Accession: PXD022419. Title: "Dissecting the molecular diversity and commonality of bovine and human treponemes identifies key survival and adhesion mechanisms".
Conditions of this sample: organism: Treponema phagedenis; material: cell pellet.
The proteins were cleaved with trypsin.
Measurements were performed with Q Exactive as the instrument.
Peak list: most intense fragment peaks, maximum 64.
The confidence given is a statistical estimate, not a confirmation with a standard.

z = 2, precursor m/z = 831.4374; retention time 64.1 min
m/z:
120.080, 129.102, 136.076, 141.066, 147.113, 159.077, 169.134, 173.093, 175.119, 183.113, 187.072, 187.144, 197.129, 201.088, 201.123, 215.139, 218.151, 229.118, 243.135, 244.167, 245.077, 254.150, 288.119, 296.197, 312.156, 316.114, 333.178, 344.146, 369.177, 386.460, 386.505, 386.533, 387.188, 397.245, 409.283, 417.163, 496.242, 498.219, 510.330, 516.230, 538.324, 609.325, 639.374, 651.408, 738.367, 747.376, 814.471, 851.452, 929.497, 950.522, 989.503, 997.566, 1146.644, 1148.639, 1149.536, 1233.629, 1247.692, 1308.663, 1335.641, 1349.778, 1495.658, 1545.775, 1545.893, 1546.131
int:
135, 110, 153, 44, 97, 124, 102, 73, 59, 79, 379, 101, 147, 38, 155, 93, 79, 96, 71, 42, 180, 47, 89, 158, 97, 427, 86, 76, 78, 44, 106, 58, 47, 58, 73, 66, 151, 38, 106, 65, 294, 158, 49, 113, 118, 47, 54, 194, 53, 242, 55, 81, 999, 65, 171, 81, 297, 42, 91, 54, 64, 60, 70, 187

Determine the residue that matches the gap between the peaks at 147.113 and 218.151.
The gap is 71.038, which matches alanine (A), residue mass 71.037.

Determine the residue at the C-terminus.
Lysine, K.

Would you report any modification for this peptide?
Modifications to report: none.

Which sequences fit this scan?
ADEVTPVVIEIYDAK
ID confidence: near certain, 99%

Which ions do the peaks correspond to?
1146.644 (y10); 316.114 (b3); 187.072 (b2); 1247.692 (y11); 538.324 (int PVVIE); 950.522 (y8); 851.452 (y7); 245.077 (int DE); 609.325 (y5); 296.197 (int PVV); 201.123 (y2-NH3); 136.076 (Imm-Y); 496.242 (y4); 197.129 (int PV); 159.077 (a2); 738.367 (y6); 651.408 (int PVVIEI); 129.102 (y1-H2O); 169.134 (int PV-CO); 147.113 (y1); 229.118 (int EV); 215.139 (int IE-CO); 288.119 (a3); 333.178 (y3); 218.151 (y2); 344.146 (int DEV); 409.283 (int PVVI); 243.135 (int IE); 516.230 (b5); 397.245 (int VTPV); 498.219 (b5-H2O)

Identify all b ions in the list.
b2, b3 and b5.

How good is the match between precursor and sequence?
The error is +2.6 ppm relative to the theoretical m/z of 831.4353.